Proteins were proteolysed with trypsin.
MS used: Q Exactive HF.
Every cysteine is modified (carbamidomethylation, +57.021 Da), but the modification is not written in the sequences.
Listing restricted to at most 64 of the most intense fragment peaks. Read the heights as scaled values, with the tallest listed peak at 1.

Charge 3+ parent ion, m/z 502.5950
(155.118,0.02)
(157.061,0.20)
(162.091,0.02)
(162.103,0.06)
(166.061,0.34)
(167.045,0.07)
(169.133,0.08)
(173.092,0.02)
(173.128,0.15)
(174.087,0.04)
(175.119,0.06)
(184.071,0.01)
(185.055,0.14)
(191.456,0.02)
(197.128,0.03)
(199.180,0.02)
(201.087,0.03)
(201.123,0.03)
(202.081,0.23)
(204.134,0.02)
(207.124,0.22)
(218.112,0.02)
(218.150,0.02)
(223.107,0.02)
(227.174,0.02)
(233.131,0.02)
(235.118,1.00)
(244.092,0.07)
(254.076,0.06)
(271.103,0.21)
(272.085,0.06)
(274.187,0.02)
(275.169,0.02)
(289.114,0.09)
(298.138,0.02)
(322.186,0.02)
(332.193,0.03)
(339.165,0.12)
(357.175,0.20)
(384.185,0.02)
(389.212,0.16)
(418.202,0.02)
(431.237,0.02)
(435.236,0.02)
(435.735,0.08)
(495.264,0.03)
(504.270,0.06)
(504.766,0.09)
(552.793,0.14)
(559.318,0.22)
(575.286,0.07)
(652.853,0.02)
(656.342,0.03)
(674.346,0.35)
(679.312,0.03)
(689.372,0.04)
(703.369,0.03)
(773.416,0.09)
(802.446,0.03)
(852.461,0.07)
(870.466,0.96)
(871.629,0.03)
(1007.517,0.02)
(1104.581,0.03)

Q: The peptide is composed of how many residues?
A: Residues: 16.

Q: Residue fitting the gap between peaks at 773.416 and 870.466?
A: They sit 97.050 apart, and that matches proline (P) (residue mass 97.053).

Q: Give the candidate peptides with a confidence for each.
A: SNSIPHPIDGVGGGAK
Confidence in the match: very strong

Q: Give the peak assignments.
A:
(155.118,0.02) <unassigned>
(157.061,0.20) <unassigned>
(162.091,0.02) <unassigned>
(162.103,0.06) <unassigned>
(166.061,0.34) <unassigned>
(167.045,0.07) <unassigned>
(169.133,0.08) <unassigned>
(173.092,0.02) <unassigned>
(173.128,0.15) <unassigned>
(174.087,0.04) <a2>
(175.119,0.06) <unassigned>
(184.071,0.01) <b2-H2O>
(185.055,0.14) <b2-NH3>
(191.456,0.02) <unassigned>
(197.128,0.03) <unassigned>
(199.180,0.02) <unassigned>
(201.087,0.03) <unassigned>
(201.123,0.03) <y2-NH3>
(202.081,0.23) <b2>
(204.134,0.02) <unassigned>
(207.124,0.22) <unassigned>
(218.112,0.02) <unassigned>
(218.150,0.02) <y2>
(223.107,0.02) <unassigned>
(227.174,0.02) <unassigned>
(233.131,0.02) <unassigned>
(235.118,1.00) <unassigned>
(244.092,0.07) <unassigned>
(254.076,0.06) <unassigned>
(271.103,0.21) <b3-H2O>
(272.085,0.06) <b3-NH3>
(274.187,0.02) <unassigned>
(275.169,0.02) <y3>
(289.114,0.09) <b3>
(298.138,0.02) <unassigned>
(322.186,0.02) <unassigned>
(332.193,0.03) <y4>
(339.165,0.12) <unassigned>
(357.175,0.20) <unassigned>
(384.185,0.02) <b4-H2O>
(389.212,0.16) <y5>
(418.202,0.02) <unassigned>
(431.237,0.02) <unassigned>
(435.236,0.02) <internal SIPH>
(435.735,0.08) <y10(2+)>
(495.264,0.03) <y11-H2O(2+)>
(504.270,0.06) <y11(2+)>
(504.766,0.09) <unassigned>
(552.793,0.14) <y12(2+)>
(559.318,0.22) <unassigned>
(575.286,0.07) <unassigned>
(652.853,0.02) <y14(2+)>
(656.342,0.03) <unassigned>
(674.346,0.35) <unassigned>
(679.312,0.03) <unassigned>
(689.372,0.04) <unassigned>
(703.369,0.03) <unassigned>
(773.416,0.09) <y9>
(802.446,0.03) <unassigned>
(852.461,0.07) <y10-H2O>
(870.466,0.96) <y10>
(871.629,0.03) <unassigned>
(1007.517,0.02) <y11>
(1104.581,0.03) <y12>

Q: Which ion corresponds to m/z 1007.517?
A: The ion at m/z 1007.517 is y11, corresponding to the last 11 residues (HPIDGVGGGAK), charge 1+.

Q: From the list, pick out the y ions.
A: y2, y3, y4, y5, y9, y10, y11, y12 and y14.

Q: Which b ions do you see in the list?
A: b2 and b3.

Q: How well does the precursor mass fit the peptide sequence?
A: We calculate m/z 502.5951, so the error is -0.2 ppm.